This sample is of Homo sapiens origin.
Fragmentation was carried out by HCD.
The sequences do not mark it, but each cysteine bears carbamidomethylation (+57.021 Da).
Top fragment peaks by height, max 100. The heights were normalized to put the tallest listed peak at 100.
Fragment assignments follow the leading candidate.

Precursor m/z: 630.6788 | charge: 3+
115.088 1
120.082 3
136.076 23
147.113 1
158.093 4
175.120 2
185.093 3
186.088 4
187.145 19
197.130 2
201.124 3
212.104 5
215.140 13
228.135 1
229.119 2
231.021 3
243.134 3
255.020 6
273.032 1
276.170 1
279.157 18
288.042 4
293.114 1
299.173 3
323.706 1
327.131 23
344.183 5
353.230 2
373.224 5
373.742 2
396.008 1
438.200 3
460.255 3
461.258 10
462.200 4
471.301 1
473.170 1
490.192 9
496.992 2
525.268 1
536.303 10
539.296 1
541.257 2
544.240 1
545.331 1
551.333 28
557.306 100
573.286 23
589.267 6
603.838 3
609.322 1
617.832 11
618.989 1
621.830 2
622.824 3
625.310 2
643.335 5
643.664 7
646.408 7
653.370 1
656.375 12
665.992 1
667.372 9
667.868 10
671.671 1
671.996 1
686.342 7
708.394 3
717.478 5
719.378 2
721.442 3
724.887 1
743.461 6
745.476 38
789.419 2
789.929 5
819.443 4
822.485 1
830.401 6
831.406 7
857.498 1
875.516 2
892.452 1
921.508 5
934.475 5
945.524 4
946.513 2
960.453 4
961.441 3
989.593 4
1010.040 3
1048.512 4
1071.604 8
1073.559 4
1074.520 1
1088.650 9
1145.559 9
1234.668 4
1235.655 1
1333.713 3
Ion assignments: 136.076: imm(Y) | 158.093: y1-17 | 175.120: y1 | 185.093: int(PS) | 197.130: b2 | 212.104: int(PN) | 276.170: y2 | 279.157: y5(2+) | 323.706: b6(2+) | 327.131: int(PND) | 353.230: b3 | 373.224: y3 | 460.255: y4 | 536.303: b10(2+) | 539.296: y5-18 | 557.306: y5 | 573.286: y10(2+) | 589.267: int(PNDYV) | 609.322: b11-17(2+) | 617.832: b11(2+) | 622.824: y11(2+) | 646.408: b6 | 656.375: y6 | 667.372: b12(2+) | 667.868: b12(2+) isotope | 717.478: a7 | 745.476: b7 | 819.443: y7 | 934.475: y8 | 945.524: prec(2+) | 1048.512: y9 | 1071.604: b10 | 1145.559: y10 | 1234.668: b11 | 1333.713: b12
Top candidate: PVRPPVVPNDYVPSPTR, probability 0.90
Chemical formula: C86H136N24O24; Calculated mass: 1889.0159 Da; Mass error: -0.7 ppm; Protein: Abl interactor 2 (ABI2, Q9NYB9); Position in protein: 203-219; Stretches of unproven order: P1-V2, P4-V6